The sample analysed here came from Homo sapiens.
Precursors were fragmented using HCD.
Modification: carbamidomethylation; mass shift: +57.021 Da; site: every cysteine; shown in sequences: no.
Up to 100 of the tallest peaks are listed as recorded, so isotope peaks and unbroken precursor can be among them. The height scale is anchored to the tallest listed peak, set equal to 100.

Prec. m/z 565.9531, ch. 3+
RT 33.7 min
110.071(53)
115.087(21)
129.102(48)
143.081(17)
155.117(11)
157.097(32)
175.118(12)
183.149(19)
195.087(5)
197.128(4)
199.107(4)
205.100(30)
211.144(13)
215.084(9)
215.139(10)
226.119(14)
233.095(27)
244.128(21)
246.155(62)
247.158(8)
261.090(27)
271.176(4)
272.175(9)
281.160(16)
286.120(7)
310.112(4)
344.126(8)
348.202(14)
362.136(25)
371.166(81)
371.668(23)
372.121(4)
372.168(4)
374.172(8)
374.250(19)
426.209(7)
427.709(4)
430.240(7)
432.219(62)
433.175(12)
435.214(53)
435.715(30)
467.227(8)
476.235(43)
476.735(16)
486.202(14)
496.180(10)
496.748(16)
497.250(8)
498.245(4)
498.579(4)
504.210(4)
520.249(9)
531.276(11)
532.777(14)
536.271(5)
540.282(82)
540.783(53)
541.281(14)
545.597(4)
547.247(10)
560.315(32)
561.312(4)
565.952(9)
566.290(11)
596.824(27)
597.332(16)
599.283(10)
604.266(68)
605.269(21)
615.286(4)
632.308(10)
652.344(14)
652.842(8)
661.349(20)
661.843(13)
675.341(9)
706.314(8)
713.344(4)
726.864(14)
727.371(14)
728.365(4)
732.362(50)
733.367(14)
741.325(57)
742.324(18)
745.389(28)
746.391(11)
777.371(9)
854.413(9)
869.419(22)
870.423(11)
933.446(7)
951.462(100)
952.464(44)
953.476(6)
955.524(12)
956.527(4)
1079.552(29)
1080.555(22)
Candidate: KAATMEIPIHGN[+0.9840]GEAR
Confidence: 99%
Alternative assignments: none in contention
Molecular formula: C71H118N22O24S
Mass error: -2.1 ppm
Intensity explained: 57%
Protein: Arfaptin-2 (ARFIP2, P53365)
Location: 8-23
Species: Homo sapiens
Residues whose order the peaks leave open: K1-A3, T4-E6, G13-E14
Fragment assignments:
ion	m/z
immonium H	110.071
int. AA-CO	115.087
int. AA	143.081
y1	175.118
int. IP-CO	183.149
int. HG	195.087
int. TM-CO	205.100
int. IP	211.144
int. TM-H2O	215.084
int. AAT-H2O	226.119
int. TM	233.095
int. AAT	244.128
y2	246.155
y2 isotope	247.158
int. ME	261.090
b3	271.176
int. HGN[+0.9840]	310.112
int. TME-H2O	344.126
int. PIH	348.202
int. TME	362.136
y7(2+)	371.166
y7(2+) isotope	371.668
y7(2+) 2nd isotope	372.168
int. MEI	374.172
y8(2+)	427.709
y4	432.219
int. ATME	433.175
y9-H2O(2+)	467.227
y9(2+)	476.235
y9(2+) isotope	476.735
int. PIHGN[+0.9840]	520.249
y10(2+)	532.777
y5	547.247
precursor(3+)	565.952
precursor(3+) isotope	566.290
y6	604.266
y6 isotope	605.269
b6	632.308
y13(2+)	713.344
b7-NH3	728.365
y7	741.325
y7 isotope	742.324
b7	745.389
b7 isotope	746.391
y8	854.413
y9-H2O	933.446
y9	951.462
y9 isotope	952.464
y9 2nd isotope	953.476
b9	955.524
b9 isotope	956.527